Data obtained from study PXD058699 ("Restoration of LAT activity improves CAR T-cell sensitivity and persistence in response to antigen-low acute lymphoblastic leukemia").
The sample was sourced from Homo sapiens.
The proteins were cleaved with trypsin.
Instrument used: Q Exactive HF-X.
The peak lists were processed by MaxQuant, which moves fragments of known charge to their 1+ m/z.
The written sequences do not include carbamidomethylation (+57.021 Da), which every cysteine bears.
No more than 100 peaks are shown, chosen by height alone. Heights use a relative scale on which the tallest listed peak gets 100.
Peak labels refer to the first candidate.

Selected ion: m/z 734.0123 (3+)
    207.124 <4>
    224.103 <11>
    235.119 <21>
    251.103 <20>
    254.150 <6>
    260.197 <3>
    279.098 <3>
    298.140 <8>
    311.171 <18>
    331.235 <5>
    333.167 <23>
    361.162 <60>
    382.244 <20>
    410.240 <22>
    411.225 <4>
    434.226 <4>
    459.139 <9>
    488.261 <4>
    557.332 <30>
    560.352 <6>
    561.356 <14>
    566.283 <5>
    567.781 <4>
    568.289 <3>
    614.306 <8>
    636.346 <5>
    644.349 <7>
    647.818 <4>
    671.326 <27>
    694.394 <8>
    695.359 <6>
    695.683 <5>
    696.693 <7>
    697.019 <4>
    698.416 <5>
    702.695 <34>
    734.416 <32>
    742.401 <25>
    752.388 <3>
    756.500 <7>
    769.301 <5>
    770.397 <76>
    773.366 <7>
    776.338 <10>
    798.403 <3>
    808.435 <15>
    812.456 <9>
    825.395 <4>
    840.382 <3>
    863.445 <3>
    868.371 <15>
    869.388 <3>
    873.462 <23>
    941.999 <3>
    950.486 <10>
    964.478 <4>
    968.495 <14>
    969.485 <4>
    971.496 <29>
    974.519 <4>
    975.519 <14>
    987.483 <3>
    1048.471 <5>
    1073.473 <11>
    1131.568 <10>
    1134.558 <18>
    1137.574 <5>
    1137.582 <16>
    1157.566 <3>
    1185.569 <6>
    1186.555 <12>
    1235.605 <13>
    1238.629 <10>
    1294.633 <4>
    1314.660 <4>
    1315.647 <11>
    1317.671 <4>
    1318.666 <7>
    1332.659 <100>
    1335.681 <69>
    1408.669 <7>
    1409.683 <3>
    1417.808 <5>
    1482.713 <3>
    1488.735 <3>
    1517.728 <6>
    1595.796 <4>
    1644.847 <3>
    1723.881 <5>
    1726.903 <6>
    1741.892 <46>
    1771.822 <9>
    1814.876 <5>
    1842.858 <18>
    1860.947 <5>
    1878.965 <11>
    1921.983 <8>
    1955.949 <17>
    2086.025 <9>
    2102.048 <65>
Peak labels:
| m/z | ion |
|---|---|
| 1332.659 | y11 |
| 770.397 | b9-H3PO4 |
| 361.162 | b4-H3PO4 |
| 1741.892 | y16 |
| 557.332 | y5 |
| 971.496 | y8 |
| 671.326 | b8-H3PO4 |
| 410.240 | internal-PGVGV |
| 235.119 | internal-PH |
| 311.171 | internal-PGVG |
| 1842.858 | b18-H3PO4 |
| 1134.558 | y9 |
| 1955.949 | b19-H3PO4 |
| 808.435 | y7 |
| 868.371 | b9 |
| 968.495 | b11-H3PO4 |
| 1235.605 | y10 |
| 1878.965 | y17 |
| 224.103 | b3-H3PO4 |
| 776.338 | internal-PTYYNH |
| 1131.568 | b12-H3PO4 |
| 1771.822 | b17-H3PO4 |
| 459.139 | b4 |
| 298.140 | internal-PEA |
| 694.394 | y6 |
| 614.306 | b7-H3PO4 |
| 1408.669 | b14-H3PO4 |
| 773.366 | b15-H3PO4^2 |
| 254.150 | internal-PGV |
| 769.301 | b8 |
| 566.283 | b12-H3PO4^2 |
| 1048.471 | b11-H2O |
| 1723.881 | y16-H2O |
| 331.235 | y3 |
| 1860.947 | y17-H2O |
| 411.225 | internal-PEAL |
| 1294.633 | b13-H3PO4 |
| 647.818 | b13-H3PO4^2 |
| 1314.660 | y11-H2O |
| 567.781 | y9^2 |
| 207.124 | internal-PH-CO |
| 434.226 | b10-H3PO4^2 |
| 488.261 | internal-PHPGV |
| 260.197 | y2 |
| 840.382 | a9 |
| 1644.847 | y15 |
| 1409.683 | b14-H3PO4 isotope |
Best match: GS[Phospho]PHPGVGVPTYYNHPEALK
Posterior probability: 0.99
PTMs: phosphorylation on S2; Explained intensity: 55%; Bonds covered: 13 of 19; Organism: Homo sapiens; Measured neutral mass: 2199.015 Da; Order not shown by the fragments: G1-P3, G6-G8, P16-E17, L19-K20